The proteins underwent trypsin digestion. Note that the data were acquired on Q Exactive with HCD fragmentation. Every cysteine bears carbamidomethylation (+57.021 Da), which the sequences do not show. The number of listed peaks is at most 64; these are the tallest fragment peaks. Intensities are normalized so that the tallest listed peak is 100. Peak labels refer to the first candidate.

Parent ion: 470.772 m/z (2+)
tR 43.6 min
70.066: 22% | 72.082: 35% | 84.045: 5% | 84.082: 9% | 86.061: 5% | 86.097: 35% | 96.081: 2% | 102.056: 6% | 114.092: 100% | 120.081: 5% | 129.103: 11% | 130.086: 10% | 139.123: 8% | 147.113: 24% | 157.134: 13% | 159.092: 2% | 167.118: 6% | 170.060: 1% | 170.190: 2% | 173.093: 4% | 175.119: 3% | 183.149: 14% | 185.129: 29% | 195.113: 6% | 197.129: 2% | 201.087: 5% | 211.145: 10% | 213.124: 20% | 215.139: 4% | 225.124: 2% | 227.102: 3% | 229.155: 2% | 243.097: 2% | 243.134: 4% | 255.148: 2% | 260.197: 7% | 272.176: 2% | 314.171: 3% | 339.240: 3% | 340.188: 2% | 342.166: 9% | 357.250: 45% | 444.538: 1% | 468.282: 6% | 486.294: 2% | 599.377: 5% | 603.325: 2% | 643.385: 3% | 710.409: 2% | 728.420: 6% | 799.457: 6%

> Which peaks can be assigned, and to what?
- 114.092: a1
- 357.250: y3
- 86.097: imm. L/I
- 72.082: imm. V
- 185.129: a2
- 147.113: y1
- 70.066: imm. P
- 213.124: b2
- 183.149: internal PL-CO
- 129.103: y1-H2O
- 130.086: y1-NH3
- 211.145: internal PL
- 342.166: b3
- 84.082: imm. K-NH3
- 260.197: y2
- 102.056: imm. E
- 728.420: y6
- 195.113: b2-H2O
- 468.282: y4-H2O
- 799.457: y7
- 599.377: y5
- 201.087: internal AE
- 84.045: imm. E-H2O
- 243.134: internal EL
- 173.093: internal AE-CO
- 215.139: internal EL-CO
- 227.102: internal EP
- 314.171: a3
- 339.240: y3-H2O
- 486.294: y4
- 340.188: internal LEP
- 225.124: internal EL-H2O
- 710.409: y6-H2O

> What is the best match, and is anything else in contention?
(+42.01)-VAELEPLK
Estimated confidence: strong, 90%
Alternatives: none

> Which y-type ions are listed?
y1, y2, y3, y4, y5, y6 and y7.

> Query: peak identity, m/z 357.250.
The ion y3 gives the peak at m/z 357.250; it corresponds to the last 3 residues (PLK), charge 1+.

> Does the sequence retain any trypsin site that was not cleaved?
None.